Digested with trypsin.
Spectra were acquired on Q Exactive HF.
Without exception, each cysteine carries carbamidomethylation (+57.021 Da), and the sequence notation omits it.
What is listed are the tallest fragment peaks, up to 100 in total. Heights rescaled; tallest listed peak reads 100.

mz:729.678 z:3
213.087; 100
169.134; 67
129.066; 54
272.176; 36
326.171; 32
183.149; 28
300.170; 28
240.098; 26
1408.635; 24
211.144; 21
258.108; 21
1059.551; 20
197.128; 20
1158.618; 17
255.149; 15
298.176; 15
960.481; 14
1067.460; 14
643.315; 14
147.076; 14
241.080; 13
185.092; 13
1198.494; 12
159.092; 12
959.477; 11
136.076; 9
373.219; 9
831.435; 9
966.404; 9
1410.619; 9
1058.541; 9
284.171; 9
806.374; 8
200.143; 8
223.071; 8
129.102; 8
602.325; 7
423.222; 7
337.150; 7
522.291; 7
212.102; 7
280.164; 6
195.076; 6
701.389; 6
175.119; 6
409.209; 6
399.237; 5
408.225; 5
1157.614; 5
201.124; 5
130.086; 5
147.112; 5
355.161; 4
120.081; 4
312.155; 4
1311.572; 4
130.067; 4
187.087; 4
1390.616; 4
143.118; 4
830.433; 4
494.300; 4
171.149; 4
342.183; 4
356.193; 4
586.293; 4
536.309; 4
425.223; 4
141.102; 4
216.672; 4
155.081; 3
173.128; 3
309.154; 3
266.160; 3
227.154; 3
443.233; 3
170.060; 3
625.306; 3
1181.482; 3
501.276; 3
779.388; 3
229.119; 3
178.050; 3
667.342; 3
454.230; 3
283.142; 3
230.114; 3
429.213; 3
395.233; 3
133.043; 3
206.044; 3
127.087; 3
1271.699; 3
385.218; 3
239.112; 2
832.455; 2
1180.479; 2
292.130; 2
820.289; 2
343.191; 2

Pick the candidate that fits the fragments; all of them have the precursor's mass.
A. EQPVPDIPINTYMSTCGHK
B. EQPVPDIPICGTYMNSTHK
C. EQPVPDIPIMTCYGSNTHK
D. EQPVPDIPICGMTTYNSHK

(C)

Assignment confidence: 99%
Fragment ions: y1-H2O = 129.102, y1-NH3 = 130.086, imm. C(cam) = 133.043, imm. Y = 136.076, y1 = 147.112, a2 = 230.114, b2-H2O = 240.098, b2-NH3 = 241.080, b2 = 258.108, y2-H2O = 266.160, y2 = 284.171, int VPD = 312.155, int PDI = 326.171, b3-H2O = 337.150, int PIM = 342.183, b3 = 355.161, y3 = 385.218, int PVPD = 409.209, int PDIP = 423.222, int PIMT = 443.233, b4 = 454.230, int PVPDI = 522.291, int PDIPI = 536.309, y5 = 586.293, y6-H2O = 625.306, y6 = 643.315, int PDIPIM = 667.342, b7 = 779.388, y7 = 806.374, y8 = 966.404, y9 = 1067.460, y10-H2O = 1180.479, y10-NH3 = 1181.482, y10 = 1198.494, y11 = 1311.572, y12-H2O = 1390.616, y12 = 1408.635
Probable co-eluting peptide: WLVVEEVTQPTR (2+), giving y1 = 175.119, b2 = 300.170, y3 = 373.219, b3 = 399.237, y4 = 501.276, y5 = 602.325, y6 = 701.389, y7 = 830.433, y8 = 959.477, y9 = 1058.541, y10 = 1157.614